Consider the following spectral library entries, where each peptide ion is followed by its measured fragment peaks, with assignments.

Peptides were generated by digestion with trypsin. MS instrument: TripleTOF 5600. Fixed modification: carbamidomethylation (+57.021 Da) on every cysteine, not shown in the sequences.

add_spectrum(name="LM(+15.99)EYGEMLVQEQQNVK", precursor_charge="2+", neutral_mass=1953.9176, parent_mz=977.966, msms=[(126.054,0.010),(138.054,0.010),(180.099,0.024),(246.181,0.017,"y2"),(270.112,0.010),(277.086,0.010),(360.225,0.034,"y3"),(388.264,0.010),(390.171,0.044,"b3"),(391.164,0.010),(400.240,0.014),(418.243,0.101),(453.206,0.010),(488.289,0.034,"y4"),(489.282,0.010),(525.243,0.017),(567.189,0.010),(582.254,0.010),(592.240,0.010,"b5-H2O"),(599.304,0.010,"y5-NH3"),(600.324,0.010),(610.261,0.020,"b5"),(616.355,0.014),(617.348,0.010),(710.337,0.010),(721.301,0.010),(739.305,0.034,"b6"),(745.380,0.056,"y6"),(790.392,0.012),(806.343,0.018,"b7-CH4SO"),(820.373,0.010),(856.397,0.014),(857.419,0.014),(870.346,0.020,"b7"),(873.441,0.141,"y7"),(875.156,0.014),(886.399,0.016),(946.460,0.020),(955.442,0.014),(969.454,0.015,"precursor-NH3++"),(972.511,0.124,"y8"),(983.427,0.038,"b8"),(1018.503,0.014),(1082.486,0.068,"b9"),(1083.505,0.037),(1085.599,0.088,"y9"),(1086.621,0.034),(1151.629,0.014),(1210.524,0.017),(1211.549,0.020),(1216.635,0.099,"y10"),(1340.610,0.014),(1345.648,0.016),(1402.671,0.045),(1403.656,0.014,"b12-CH4SO"),(1403.739,0.024),(1421.566,0.010),(1565.774,0.037,"y13"),(1595.698,0.014,"b13"),(1677.841,0.014),(1694.815,0.049,"y14"),(1695.739,0.014),(1695.851,0.024),(1954.936,1.000,"precursor")])
Confidence: firm, 99%

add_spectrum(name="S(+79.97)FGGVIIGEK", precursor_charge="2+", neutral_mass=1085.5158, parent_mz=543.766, msms=[(120.079,0.098,"imm. F"),(126.056,0.085),(130.089,0.058),(139.061,0.062),(147.113,0.071,"y1"),(160.078,0.067),(168.060,0.071),(189.097,0.103),(199.182,0.058),(214.116,0.076),(217.090,0.094),(233.144,0.058),(240.137,0.058),(244.085,0.058),(258.145,0.098,"y2-H2O"),(270.181,0.067,"int(GVI)"),(274.119,1.000,"b3-H3PO4"),(299.217,0.071),(327.204,0.116,"int(GGVI)"),(331.136,0.085,"b4-H3PO4"),(333.177,0.370,"y3"),(402.215,0.103),(418.228,0.067),(420.258,0.058),(430.211,0.134,"b5-H3PO4"),(446.254,0.344,"y4"),(456.249,0.067),(472.167,0.147),(494.778,0.754,"precursor-H3PO4++"),(495.288,0.054),(559.341,0.410,"y5"),(570.138,0.116),(658.413,0.080,"y6"),(713.387,0.080,"b8-H3PO4"),(715.435,0.642,"y7"),(716.451,0.040),(741.398,0.245),(763.370,0.027),(772.459,0.751,"y8"),(782.448,0.040),(826.464,0.047),(826.518,0.014),(854.474,0.157),(876.480,0.054),(919.544,0.055),(989.568,0.027),(1076.490,0.013),(1257.557,0.013),(1667.712,0.013),(1699.586,0.014)])
Confidence: firm, 99%